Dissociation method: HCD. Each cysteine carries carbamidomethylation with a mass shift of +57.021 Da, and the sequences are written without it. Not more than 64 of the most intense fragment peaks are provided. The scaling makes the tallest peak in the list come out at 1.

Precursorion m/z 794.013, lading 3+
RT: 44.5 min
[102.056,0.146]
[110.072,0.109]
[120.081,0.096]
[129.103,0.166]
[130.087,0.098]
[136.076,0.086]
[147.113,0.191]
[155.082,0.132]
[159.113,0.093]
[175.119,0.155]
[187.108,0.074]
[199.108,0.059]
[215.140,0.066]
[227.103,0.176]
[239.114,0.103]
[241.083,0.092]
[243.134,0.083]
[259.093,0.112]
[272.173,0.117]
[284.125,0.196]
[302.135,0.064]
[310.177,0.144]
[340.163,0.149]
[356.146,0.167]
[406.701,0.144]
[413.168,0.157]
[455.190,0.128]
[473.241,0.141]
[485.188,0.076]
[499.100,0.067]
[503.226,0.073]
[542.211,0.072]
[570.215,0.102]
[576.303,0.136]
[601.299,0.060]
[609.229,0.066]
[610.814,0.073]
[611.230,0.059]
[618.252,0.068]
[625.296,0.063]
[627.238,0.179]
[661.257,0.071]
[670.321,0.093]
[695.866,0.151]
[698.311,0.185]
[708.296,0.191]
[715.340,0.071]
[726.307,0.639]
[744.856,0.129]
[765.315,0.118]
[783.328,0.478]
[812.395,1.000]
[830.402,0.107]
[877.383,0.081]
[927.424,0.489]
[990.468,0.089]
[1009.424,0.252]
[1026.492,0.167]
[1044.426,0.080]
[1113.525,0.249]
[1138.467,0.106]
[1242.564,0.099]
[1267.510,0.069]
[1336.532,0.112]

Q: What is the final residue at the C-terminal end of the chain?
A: K (lysine).

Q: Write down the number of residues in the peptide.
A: 21 amino acid residues.

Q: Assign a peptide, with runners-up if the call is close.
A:
1) HTTDN[Deamidated]GVGPEEESVDPNQYYK (prob. 99%)

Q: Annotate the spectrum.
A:
y6	812.395
b7	726.307
y7	927.424
b8	783.328
b10	1009.424
y9	1113.525
internal GPE	284.125
b7-18	708.296
y1	147.113
y5-17	698.311
b6	627.238
internal PE	227.103
y8	1026.492
internal PEE	356.146
y1-18	129.103
internal GPEE	413.168
b3	340.163
imm(E)	102.056
y6^2+	406.701
y2	310.177
y3	473.241
internal GP	155.082
b4	455.190
b8-18	765.315
internal EE	259.093
b13-18	1336.532
imm(H)	110.072
b11	1138.467
b2	239.114
b5	570.215
y10	1242.564
y1-17	130.087
internal SV-28	159.113
internal EE-18	241.083
imm(Y)	136.076
internal PEEE	485.188
internal SV	187.108
internal PNQY	503.226
y5	715.340
b12	1267.510
b6-18	609.229
internal SVD	302.135
y4	601.299
internal PE-28	199.108

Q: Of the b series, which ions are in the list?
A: b2, b3, b4, b5, b6, b7, b8, b10, b11 and b12.

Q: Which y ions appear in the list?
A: y1, y2, y3, y4, y5, y6, y7, y8, y9 and y10.

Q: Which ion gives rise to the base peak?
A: m/z 812.395: y6, the last 6 residues (PNQYYK), charge 1+.